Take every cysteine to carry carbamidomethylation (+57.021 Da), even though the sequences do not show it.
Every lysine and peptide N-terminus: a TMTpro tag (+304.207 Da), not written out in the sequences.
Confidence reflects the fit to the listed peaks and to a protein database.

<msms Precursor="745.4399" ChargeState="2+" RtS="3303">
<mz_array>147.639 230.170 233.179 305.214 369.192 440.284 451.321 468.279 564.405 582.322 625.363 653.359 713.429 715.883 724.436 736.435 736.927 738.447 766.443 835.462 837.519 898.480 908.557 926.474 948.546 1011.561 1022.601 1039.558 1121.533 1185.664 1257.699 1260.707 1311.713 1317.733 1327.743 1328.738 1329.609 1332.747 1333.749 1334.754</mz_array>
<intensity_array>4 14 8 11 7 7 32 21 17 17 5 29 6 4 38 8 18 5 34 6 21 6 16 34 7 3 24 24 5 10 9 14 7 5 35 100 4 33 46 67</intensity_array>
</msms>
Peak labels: 451.32 is y1 +K; 564.41 is y2 +I; 724.44 is y3 +C; 837.52 is y4 +L; 908.56 is y5 +A; 1022.60 is y6 +N; 468.28 is b1 +Y; 582.32 is b2 +N; 653.36 is b3 +A; 766.44 is b4 +L; 926.47 is b5 +C; 1039.56 is b6 +I; 440.28 is a1; 625.36 is a3; 738.45 is a4; 898.48 is a5; 1011.56 is a6; 736.44 is parent-H2O++; 736.93 is parent-NH3++; 305.21 is intact tag
Ranking:
1. YNALCIK | 0.99
Monoisotopic mass: 1488.8620 Da | Share of listed intensity explained: 49% | Backbone bonds with an ion: 6 of 6 | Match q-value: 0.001 | Measured neutral mass: 1488.865 Da

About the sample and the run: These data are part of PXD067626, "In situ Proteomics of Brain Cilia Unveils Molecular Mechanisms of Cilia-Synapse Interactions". The sample was obtained from Mus musculus. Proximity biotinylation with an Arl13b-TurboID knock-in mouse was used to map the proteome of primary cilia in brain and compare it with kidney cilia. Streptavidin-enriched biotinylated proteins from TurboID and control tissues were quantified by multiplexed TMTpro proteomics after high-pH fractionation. The sample: extract: streptavidin-enriched biotinylated proteins; fraction: fraction 9. Proteins were cut into peptides with trypsin. Method used for fragmentation: HCD.